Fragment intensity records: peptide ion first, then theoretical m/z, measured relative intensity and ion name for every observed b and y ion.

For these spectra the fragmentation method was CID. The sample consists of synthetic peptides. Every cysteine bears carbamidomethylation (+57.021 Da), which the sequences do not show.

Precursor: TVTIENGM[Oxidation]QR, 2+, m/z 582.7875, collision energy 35
mz:175.119 ab:10 [y1]
mz:201.123 ab:110 [b2]
mz:302.171 ab:100 [b3]
mz:303.178 ab:50 [y2]
mz:375.664 ab:30 [y6^2]
mz:415.255 ab:50 [b4]
mz:432.206 ab:20 [y7^2]
mz:450.213 ab:50 [y3]
mz:482.729 ab:999 [y8^2]
mz:507.234 ab:190 [y4]
mz:532.264 ab:20 [y9^2]
mz:544.298 ab:90 [b5]
mz:621.277 ab:380 [y5]
mz:658.341 ab:50 [b6]
mz:715.362 ab:20 [b7]
mz:750.320 ab:739 [y6]
mz:862.398 ab:20 [b8]
mz:863.404 ab:240 [y7]
mz:964.452 ab:609 [y8]
mz:990.456 ab:30 [b9]

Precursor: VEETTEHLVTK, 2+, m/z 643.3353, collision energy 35
mz:229.118 ab:250 [b2]
mz:248.160 ab:240 [y2]
mz:299.190 ab:70 [y5^2]
mz:347.229 ab:150 [y3]
mz:358.161 ab:100 [b3]
mz:413.682 ab:20 [b7^2]
mz:414.235 ab:50 [y7^2]
mz:459.209 ab:70 [b4]
mz:460.313 ab:190 [y4]
mz:464.759 ab:50 [y8^2]
mz:470.225 ab:20 [b8^2]
mz:519.759 ab:20 [b9^2]
mz:529.280 ab:999 [y9^2]
mz:560.256 ab:30 [b5]
mz:570.283 ab:30 [b10^2]
mz:593.801 ab:519 [y10^2]
mz:597.372 ab:430 [y5]
mz:689.299 ab:40 [b6]
mz:726.414 ab:290 [y6]
mz:826.358 ab:140 [b7]
mz:827.462 ab:500 [y7]
mz:928.510 ab:619 [y8]
mz:939.442 ab:280 [b8]
mz:1038.510 ab:549 [b9]
mz:1057.552 ab:779 [y9]
mz:1139.558 ab:150 [b10]
mz:1186.595 ab:50 [y10]

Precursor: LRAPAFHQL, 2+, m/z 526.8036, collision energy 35
mz:260.160 ab:50 [y2]
mz:270.192 ab:20 [b2]
mz:341.230 ab:20 [b3]
mz:397.219 ab:260 [y3]
mz:461.256 ab:999 [b8^2]
mz:470.262 ab:190 [y8^2]
mz:509.319 ab:80 [b5]
mz:544.288 ab:10 [y4]
mz:656.388 ab:150 [b6]
mz:712.378 ab:20 [y6]
mz:783.415 ab:40 [y7]
mz:793.447 ab:320 [b7]

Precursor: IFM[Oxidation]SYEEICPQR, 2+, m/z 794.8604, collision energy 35
mz:261.160 ab:20 [b2]
mz:303.178 ab:10 [y2]
mz:400.230 ab:559 [y3]
mz:401.697 ab:120 [y6^2]
mz:408.195 ab:60 [b3]
mz:495.227 ab:20 [b4]
mz:547.750 ab:20 [y8^2]
mz:560.261 ab:999 [y4]
mz:591.266 ab:250 [y9^2]
mz:658.291 ab:100 [b5]
mz:664.784 ab:519 [y10^2]
mz:673.345 ab:190 [y5]
mz:738.318 ab:70 [y11^2]
mz:787.333 ab:170 [b6]
mz:802.388 ab:110 [y6]
mz:916.376 ab:150 [b7]
mz:931.430 ab:350 [y7]
mz:1029.460 ab:500 [b8]
mz:1094.494 ab:70 [y8]
mz:1181.526 ab:160 [y9]
mz:1189.490 ab:340 [b9]
mz:1328.561 ab:40 [y10]
mz:1414.602 ab:50 [b11]

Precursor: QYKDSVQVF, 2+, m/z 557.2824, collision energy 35
mz:166.086 ab:90 [y1]
mz:265.155 ab:220 [y2]
mz:292.129 ab:30 [b2]
mz:393.213 ab:100 [y3]
mz:411.721 ab:20 [y7^2]
mz:420.224 ab:20 [b3]
mz:425.209 ab:420 [b7^2]
mz:474.743 ab:999 [b8^2]
mz:492.282 ab:20 [y4]
mz:493.253 ab:20 [y8^2]
mz:535.251 ab:160 [b4]
mz:579.314 ab:10 [y5]
mz:694.341 ab:20 [y6]
mz:721.352 ab:70 [b6]
mz:822.436 ab:60 [y7]
mz:849.410 ab:250 [b7]
mz:948.479 ab:80 [b8]

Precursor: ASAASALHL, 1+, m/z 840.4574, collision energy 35
mz:269.161 ab:180 [y2]
mz:382.245 ab:120 [y3]
mz:453.282 ab:40 [y4]
mz:459.220 ab:50 [b6]
mz:540.314 ab:100 [y5]
mz:572.304 ab:130 [b7]
mz:611.351 ab:80 [y6]
mz:682.388 ab:70 [y7]
mz:709.363 ab:999 [b8]
mz:769.420 ab:10 [y8]

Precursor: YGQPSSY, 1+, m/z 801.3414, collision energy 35
mz:269.113 ab:40 [y2]
mz:349.151 ab:30 [b3]
mz:356.145 ab:20 [y3]
mz:446.203 ab:20 [b4]
mz:453.198 ab:999 [y4]
mz:533.235 ab:40 [b5]
mz:581.257 ab:60 [y5]
mz:620.267 ab:240 [b6]
mz:638.278 ab:10 [y6]

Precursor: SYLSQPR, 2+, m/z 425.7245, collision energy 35
mz:251.103 ab:480 [b2]
mz:272.172 ab:210 [y2]
mz:300.677 ab:50 [y5^2]
mz:364.187 ab:270 [b3]
mz:382.208 ab:20 [y6^2]
mz:400.230 ab:80 [y3]
mz:451.219 ab:40 [b4]
mz:487.262 ab:480 [y4]
mz:579.277 ab:110 [b5]
mz:600.346 ab:999 [y5]

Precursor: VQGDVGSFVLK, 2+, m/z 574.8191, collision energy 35
mz:228.134 ab:240 [b2]
mz:260.197 ab:30 [y2]
mz:285.156 ab:30 [b3]
mz:359.265 ab:20 [y3]
mz:400.183 ab:80 [b4]
mz:499.251 ab:100 [b5]
mz:506.334 ab:30 [y4]
mz:525.285 ab:220 [y10^2]
mz:556.273 ab:80 [b6]
mz:593.366 ab:30 [y5]
mz:643.305 ab:10 [b7]
mz:650.387 ab:280 [y6]
mz:749.456 ab:120 [y7]
mz:864.483 ab:60 [y8]
mz:889.441 ab:20 [b9]
mz:921.504 ab:999 [y9]
mz:1002.525 ab:30 [b10]

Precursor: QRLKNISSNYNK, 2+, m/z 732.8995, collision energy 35
mz:261.156 ab:100 [y2]
mz:424.219 ab:100 [y3]
mz:526.346 ab:200 [b4]
mz:538.262 ab:100 [y4]
mz:625.294 ab:200 [y5]
mz:659.847 ab:999 [b11^2]
mz:668.870 ab:799 [y11^2]
mz:712.326 ab:400 [y6]
mz:753.473 ab:300 [b6]
mz:840.505 ab:100 [b7]
mz:939.453 ab:200 [y8]
mz:1041.580 ab:200 [b9]
mz:1204.643 ab:300 [b10]

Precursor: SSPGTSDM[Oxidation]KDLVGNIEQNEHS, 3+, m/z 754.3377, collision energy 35
mz:486.194 ab:250 [y4]
mz:514.226 ab:250 [y9^2]
mz:568.250 ab:125 [b11^2]
mz:614.253 ab:375 [y5]
mz:617.785 ab:624 [b12^2]
mz:632.252 ab:125 [b7]
mz:646.295 ab:250 [b13^2]
mz:703.317 ab:500 [b14^2]
mz:743.295 ab:999 [y6]
mz:815.380 ab:250 [y14^2]
mz:824.380 ab:250 [b16^2]
mz:856.380 ab:375 [y7]
mz:888.409 ab:250 [b17^2]
mz:916.410 ab:375 [y16^2]
mz:966.934 ab:125 [y17^2]
mz:970.422 ab:250 [y8]
mz:995.445 ab:250 [y18^2]
mz:1027.444 ab:874 [y9]
mz:1043.971 ab:874 [y19^2]
mz:1234.562 ab:250 [b12]